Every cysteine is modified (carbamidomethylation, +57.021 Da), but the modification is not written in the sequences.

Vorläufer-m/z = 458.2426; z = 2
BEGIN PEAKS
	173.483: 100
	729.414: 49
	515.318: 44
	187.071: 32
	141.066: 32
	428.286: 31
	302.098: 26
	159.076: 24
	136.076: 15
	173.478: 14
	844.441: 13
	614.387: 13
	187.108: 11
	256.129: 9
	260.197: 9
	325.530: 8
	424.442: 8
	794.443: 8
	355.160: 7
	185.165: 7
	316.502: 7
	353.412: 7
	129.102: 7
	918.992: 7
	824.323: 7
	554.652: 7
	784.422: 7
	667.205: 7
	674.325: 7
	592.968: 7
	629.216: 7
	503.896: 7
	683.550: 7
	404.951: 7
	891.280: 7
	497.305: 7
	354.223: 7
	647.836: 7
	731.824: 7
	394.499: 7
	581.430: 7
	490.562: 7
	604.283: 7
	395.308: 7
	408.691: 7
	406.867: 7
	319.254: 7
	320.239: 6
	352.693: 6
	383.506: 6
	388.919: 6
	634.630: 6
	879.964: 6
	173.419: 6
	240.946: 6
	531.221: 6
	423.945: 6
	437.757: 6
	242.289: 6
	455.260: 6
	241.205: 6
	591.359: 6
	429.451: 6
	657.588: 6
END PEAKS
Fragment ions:
m/z 260.197: y2
m/z 428.286: y4
m/z 515.318: y5
m/z 614.387: y6
m/z 729.414: y7
m/z 844.441: y8
m/z 187.071: b2
m/z 302.098: b3
m/z 129.102: y1-H2O
m/z 497.305: y5-H2O
m/z 159.076: a2
m/z 256.129: int. SPA
Top candidate: ADDVSPALK (very high, 99%)
Modified residues: none; Molecular formula: C39H66N10O15; Monoisotopic mass: 914.4709 Da; Error: -0.3 ppm; Explained intensity: 35%; Bond coverage: 6 of 8; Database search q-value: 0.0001; Source protein: Alfin N-terminal domain-containing protein (CHLRE_07g320950v5, A0A2K3DJ15); Position in protein: 175-183; Precursor neutral mass: 914.471 Da

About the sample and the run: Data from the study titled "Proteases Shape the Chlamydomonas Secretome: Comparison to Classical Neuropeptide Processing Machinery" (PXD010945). The sample material stems from Chlamydomonas reinhardtii. Experimental condition: material: soluble secretome of mating gametes; extract: SDS-PAGE gel slice, tryptic digest. Digestion: trypsin. Instrument: Orbitrap Fusion (fragmentation by HCD).